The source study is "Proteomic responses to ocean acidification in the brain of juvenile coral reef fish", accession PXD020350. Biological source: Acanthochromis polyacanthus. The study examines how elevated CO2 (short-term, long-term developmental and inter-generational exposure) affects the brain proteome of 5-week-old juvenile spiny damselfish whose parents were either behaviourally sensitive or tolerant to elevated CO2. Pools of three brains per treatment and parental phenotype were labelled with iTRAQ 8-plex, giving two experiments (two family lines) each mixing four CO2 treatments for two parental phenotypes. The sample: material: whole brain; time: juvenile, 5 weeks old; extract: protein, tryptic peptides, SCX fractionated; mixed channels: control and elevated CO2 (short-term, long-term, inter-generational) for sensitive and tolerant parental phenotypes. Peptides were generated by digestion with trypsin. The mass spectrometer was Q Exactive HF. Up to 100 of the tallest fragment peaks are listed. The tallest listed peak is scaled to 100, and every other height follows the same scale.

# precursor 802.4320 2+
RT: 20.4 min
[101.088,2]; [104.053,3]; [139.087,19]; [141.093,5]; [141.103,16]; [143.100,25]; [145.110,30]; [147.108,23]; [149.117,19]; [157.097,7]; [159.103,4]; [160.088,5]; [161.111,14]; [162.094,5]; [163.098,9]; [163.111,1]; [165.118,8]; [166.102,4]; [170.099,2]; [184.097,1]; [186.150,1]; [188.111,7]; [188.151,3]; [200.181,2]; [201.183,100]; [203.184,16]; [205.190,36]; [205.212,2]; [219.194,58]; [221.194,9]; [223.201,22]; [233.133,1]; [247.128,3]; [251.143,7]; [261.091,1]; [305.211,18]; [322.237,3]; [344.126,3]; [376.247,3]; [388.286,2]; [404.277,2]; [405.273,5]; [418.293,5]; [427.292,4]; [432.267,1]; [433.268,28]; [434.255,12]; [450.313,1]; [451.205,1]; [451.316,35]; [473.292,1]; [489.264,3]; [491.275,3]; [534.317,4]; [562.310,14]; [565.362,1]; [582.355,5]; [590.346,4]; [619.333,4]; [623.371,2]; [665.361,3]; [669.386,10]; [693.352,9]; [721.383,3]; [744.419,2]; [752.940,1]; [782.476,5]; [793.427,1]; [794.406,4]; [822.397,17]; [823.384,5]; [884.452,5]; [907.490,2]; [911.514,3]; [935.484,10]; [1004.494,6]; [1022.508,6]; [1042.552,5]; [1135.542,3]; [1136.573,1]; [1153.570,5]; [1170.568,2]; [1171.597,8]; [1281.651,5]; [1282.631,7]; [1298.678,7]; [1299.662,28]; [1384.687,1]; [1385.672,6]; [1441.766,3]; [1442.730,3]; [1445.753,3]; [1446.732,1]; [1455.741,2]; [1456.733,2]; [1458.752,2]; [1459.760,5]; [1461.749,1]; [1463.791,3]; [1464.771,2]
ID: (itraq8)-QEMELSMK(itraq8) (0.99)
Mods: an iTRAQ 8-plex tag on the N-terminus and an iTRAQ 8-plex tag on K8
Elemental formula: C54[13C]14H118N16[15N]2O21S2
Calculated monoisotopic mass: 1602.8571 Da
Intensity explained: 24%
Peak assignments: y1 = 451.32; b1 = 433.27; tag ion = 305.21; b4 = 822.40; b2 = 562.31; y3 = 669.39; b5 = 935.48; b3 = 693.35; y7 = 1171.60; b6-H2O = 1004.49; b6 = 1022.51; y6 = 1042.55; y4 = 782.48; a1 = 405.27; y2 = 582.36; a2 = 534.32; b7-H2O = 1135.54; imm. M = 104.05; y5 = 911.51; a3 = 665.36; precursor-H2O^2+ = 793.43